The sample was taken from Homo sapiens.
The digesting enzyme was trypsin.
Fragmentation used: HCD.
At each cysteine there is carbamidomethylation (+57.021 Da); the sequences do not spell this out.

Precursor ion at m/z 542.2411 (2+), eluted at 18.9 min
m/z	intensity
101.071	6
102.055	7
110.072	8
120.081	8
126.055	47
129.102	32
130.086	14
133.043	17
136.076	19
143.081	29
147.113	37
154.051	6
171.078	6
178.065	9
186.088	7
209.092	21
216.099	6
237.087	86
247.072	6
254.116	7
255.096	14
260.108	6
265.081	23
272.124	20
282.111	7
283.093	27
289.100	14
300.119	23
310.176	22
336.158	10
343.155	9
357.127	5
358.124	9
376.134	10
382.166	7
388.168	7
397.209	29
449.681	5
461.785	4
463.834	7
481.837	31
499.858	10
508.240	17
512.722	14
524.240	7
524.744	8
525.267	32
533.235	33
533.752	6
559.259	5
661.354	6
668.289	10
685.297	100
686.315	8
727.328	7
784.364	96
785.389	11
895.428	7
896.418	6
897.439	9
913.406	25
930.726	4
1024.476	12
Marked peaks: 147.113 -> y1 +K, 310.176 -> y2 +Y, 397.209 -> y3 +S, 525.267 -> y4 +Q, 685.297 -> y5 +C, 343.155 -> y5²⁺, 784.364 -> y6 +V, 913.406 -> y7 +E, 171.078 -> b1 +(ac)-Q, 300.119 -> b2 +E, 129.102 -> y1-H2O, 130.086 -> y1-NH3, 508.240 -> y4-NH3, 282.111 -> b2-H2O, 283.093 -> b2-NH3, 143.081 -> a1, 272.124 -> a2, 533.235 -> parent-H2O²⁺, 216.099 -> int QS, 260.108 -> int VC, 388.168 -> int VCQ, 101.071 -> imm Q, 102.055 -> imm E, 133.043 -> imm C(cam), 136.076 -> imm Y
Peptide call: (ac)-QEVCQSYK
Match probability: 99%
Competing matches: none found
Modified residues: acetylation on the N-terminus
Chemical formula: C45H70N12O17S
Explained intensity: 57%
Organism: Homo sapiens
Neutral mass: 1082.468 Da
Order not fixed by the main ion series: none